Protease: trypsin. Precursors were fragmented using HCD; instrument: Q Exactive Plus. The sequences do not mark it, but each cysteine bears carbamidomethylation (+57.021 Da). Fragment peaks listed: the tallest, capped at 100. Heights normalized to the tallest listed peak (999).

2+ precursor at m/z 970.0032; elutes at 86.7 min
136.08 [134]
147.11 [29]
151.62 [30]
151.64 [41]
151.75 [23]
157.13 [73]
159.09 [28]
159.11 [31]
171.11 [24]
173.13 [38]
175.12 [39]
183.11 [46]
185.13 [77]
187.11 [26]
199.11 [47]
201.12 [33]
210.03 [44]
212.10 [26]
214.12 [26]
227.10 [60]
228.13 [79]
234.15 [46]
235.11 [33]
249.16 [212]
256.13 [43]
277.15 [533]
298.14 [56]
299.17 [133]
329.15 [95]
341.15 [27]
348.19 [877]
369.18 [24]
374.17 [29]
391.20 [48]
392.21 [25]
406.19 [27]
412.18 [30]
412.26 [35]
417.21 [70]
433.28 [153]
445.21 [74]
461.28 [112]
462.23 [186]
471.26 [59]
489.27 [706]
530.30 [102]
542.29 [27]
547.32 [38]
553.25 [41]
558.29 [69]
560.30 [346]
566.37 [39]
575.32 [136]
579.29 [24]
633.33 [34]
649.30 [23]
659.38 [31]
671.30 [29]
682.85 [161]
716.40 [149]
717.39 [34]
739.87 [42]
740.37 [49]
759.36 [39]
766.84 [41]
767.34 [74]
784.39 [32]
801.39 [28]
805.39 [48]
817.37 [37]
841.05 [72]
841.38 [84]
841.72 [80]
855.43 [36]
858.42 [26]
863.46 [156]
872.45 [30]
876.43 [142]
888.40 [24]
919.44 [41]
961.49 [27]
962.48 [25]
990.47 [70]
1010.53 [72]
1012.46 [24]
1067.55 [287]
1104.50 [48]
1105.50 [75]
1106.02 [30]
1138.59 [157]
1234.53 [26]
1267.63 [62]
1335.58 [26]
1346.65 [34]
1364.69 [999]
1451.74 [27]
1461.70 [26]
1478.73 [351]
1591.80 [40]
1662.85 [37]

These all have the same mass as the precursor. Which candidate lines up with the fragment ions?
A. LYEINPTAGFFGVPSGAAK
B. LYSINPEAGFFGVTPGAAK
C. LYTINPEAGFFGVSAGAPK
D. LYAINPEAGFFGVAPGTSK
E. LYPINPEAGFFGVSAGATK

D = LYAINPEAGFFGVAPGTSK. How many b and y ions match? 5 for A, 3 for B, 4 for C, 22 for D and 3 for E.

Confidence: secure
Assignments: y1 = 147.11, y2 = 234.15, y4 = 392.21, y5 = 489.27, y6 = 560.30, y7 = 659.38, y9 = 863.46, y10 = 1010.53, y11 = 1067.55, y12 = 1138.59, y13 = 1267.63, y14 = 1364.69, y14++ = 682.85, y15 = 1478.73, y15++ = 739.87, y16 = 1591.80, y17 = 1662.85, b2 = 277.15, b3 = 348.19, b4 = 461.28, b5 = 575.32, b8 = 872.45, y5-H2O = 471.26, y6-H2O = 542.29, y15-NH3 = 1461.70, b5-NH3 = 558.29, b7-NH3 = 784.39, b8-NH3 = 855.43, a2 = 249.16, a4 = 433.28, a5 = 547.32, prec-NH3++ = 961.49, int(AI-CO) = 157.13, int(VA) = 171.11, int(AI) = 185.13, int(PE-CO) = 199.11, int(NP) = 212.10, int(PE) = 227.10, int(IN) = 228.13, int(YA) = 235.11, int(PGT) = 256.13, int(PEA) = 298.14, int(AIN) = 299.17, int(NPE) = 341.15, int(NPEA) = 412.18, int(YAIN) = 462.23, int(PEAGFF) = 649.30, imm(Y) = 136.08